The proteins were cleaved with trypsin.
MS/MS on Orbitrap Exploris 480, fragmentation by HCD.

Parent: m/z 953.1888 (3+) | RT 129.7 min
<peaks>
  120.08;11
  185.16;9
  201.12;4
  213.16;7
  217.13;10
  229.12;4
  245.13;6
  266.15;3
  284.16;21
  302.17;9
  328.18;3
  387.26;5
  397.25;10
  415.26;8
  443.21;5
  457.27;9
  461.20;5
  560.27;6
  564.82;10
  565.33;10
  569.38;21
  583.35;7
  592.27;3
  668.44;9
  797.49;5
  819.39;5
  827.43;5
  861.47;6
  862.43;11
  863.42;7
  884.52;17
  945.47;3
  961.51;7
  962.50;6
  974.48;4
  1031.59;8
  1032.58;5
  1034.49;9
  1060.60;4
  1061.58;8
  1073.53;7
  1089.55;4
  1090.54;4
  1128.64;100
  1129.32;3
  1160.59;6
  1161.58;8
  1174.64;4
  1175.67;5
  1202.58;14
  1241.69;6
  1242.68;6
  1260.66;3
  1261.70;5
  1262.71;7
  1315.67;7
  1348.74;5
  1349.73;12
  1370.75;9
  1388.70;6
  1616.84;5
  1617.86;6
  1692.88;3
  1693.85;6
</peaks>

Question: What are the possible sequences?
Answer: ISTLPAPFGQQTFVEIPFSEVPLIAR
Reliability: 99%
Competing matches: none close

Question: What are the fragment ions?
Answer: 120.08: Imm-F; 201.12: b2+; 217.13: int PF-CO; 229.12: int VE; 245.13: int PF; 266.15: int PAP; 284.16: b3-H2O+; 302.17: b3+; 387.26: a4+; 397.25: b4-H2O+; 415.26: b4+; 461.20: int PFSE; 560.27: int PFSEV; 564.82: y10++; 565.33: b6-H2O+; 569.38: y5+; 583.35: b6+; 668.44: y6+; 797.49: y7+; 884.52: y8+; 1031.59: y9+; 1128.64: y10+; 1370.75: y12+; 1388.70: b13+; 1616.84: b15+
Probably co-isolated: ISTSEEVAQVGTISANGDK, 2+, precursor 953.46. Ions: 1089.55: y11+; 1160.59: y12+; 1202.58: b12+; 1315.67: b13+